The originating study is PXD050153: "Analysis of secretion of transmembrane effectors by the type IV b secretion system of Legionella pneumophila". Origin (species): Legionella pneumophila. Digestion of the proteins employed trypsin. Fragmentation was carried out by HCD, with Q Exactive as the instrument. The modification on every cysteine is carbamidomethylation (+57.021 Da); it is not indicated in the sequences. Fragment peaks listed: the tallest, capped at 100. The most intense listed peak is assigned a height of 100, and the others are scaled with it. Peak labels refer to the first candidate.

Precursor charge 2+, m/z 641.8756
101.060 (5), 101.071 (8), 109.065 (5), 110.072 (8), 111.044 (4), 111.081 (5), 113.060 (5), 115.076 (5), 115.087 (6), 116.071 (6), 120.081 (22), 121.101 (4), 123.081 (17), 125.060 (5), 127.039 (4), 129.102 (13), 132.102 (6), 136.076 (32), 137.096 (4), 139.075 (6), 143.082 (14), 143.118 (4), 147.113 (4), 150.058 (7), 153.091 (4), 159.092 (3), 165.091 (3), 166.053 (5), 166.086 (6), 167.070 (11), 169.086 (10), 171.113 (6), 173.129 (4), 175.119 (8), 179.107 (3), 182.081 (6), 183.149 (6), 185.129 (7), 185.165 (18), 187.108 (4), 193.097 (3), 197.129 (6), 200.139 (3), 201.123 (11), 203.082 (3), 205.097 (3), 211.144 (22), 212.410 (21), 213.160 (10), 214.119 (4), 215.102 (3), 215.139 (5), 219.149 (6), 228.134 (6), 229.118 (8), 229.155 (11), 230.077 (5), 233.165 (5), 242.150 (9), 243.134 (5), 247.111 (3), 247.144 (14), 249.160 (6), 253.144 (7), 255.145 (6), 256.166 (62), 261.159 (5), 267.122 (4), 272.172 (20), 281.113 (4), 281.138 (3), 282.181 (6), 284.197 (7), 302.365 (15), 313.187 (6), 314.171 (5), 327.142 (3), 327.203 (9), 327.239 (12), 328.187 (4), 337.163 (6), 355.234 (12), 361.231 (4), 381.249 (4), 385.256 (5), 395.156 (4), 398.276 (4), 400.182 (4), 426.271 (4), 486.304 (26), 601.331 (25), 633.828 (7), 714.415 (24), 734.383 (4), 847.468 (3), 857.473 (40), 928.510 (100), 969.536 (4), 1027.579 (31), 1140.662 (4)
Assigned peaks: 115.087: a2, 143.082: b2, 175.119: y1, 255.145: y2-NH3, 256.166: b3, 272.172: y2, 284.197: internal ALV, 314.171: internal VAE[Methyl], 327.239: a4, 328.187: internal AE[Methyl]L, 355.234: b4, 385.256: y3, 398.276: a5, 426.271: b5, 486.304: y4, 601.331: y5, 714.415: y6, 857.473: y7, 928.510: y8, 1027.579: y9, 1140.662: y10
Rank 1: AALVAE[Methyl]LDTLPR (prob. 0.90)
Monoisotopic mass: 1281.7293 Da; Precursor mass error: +5.8 ppm; Intensity explained: 43%; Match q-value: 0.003; Observed mass: 1281.737 Da; Order taken from the database: none